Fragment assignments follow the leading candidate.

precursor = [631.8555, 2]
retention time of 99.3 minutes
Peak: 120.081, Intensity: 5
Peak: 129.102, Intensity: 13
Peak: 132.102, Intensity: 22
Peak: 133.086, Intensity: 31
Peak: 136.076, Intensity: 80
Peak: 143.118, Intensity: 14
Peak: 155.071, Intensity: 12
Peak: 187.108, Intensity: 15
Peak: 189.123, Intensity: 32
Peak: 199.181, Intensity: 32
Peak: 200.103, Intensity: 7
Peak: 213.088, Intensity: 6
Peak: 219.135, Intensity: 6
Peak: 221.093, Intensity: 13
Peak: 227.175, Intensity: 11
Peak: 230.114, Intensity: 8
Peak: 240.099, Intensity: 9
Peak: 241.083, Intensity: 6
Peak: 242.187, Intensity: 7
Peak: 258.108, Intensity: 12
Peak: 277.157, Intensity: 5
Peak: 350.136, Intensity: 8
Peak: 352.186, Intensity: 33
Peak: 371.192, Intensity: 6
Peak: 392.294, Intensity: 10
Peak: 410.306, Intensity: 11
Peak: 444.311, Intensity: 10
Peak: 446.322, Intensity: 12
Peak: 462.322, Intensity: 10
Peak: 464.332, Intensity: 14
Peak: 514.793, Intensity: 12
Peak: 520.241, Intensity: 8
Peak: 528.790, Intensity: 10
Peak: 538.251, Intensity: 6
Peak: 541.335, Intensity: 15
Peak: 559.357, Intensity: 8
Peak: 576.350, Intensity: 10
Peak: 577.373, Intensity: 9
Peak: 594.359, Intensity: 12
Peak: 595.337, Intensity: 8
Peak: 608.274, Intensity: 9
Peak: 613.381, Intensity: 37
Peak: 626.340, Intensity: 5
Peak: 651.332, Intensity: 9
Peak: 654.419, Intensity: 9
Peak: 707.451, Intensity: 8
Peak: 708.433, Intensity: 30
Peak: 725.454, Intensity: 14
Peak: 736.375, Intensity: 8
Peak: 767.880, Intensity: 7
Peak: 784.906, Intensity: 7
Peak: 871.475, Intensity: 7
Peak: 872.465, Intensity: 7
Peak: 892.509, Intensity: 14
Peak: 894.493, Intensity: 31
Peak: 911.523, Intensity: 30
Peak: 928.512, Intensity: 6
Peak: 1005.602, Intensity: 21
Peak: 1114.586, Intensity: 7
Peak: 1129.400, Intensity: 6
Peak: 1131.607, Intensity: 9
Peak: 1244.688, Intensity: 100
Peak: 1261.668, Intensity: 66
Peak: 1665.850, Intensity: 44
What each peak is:
ion	m/z
y1	132.102
y2	189.123
y3	352.186
y5	538.251
y6	651.332
y8	892.509
y9	1005.602
b2	258.108
b3	371.192
b6	725.454
b8	911.523
b10	1131.607
y5-H2O	520.241
b2-H2O	240.099
b2-NH3	241.083
b5-H2O	594.359
b5-NH3	595.337
b6-H2O	707.451
b6-NH3	708.433
b8-NH3	894.493
b9-H2O^2	528.790
b10-NH3	1114.586
a2	230.114
int. LI-CO	199.181
int. YG	221.093
int. LI	227.175
int. LK	242.187
int. GEY	350.136
imm Y	136.076
Proposed sequence: QELKLIGEYGL - high
Molecular formula: C58H95N13O18
Monoisotopic mass: 1261.6918 Da
Backbone bonds with an ion: 7 of 10
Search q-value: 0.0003
Protein: Small ribosomal subunit protein uS4 (RPS9, P46781)
Location: 27-37
Organism: Homo sapiens
Measured neutral mass: 1261.696 Da
Residues the ladder does not order: Q1-E2, K4-L5, G7-E8

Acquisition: Sampled organism(s): Homo sapiens. Note that the peptides were measured with no protease digestion. Spectrometer: Orbitrap Ascend.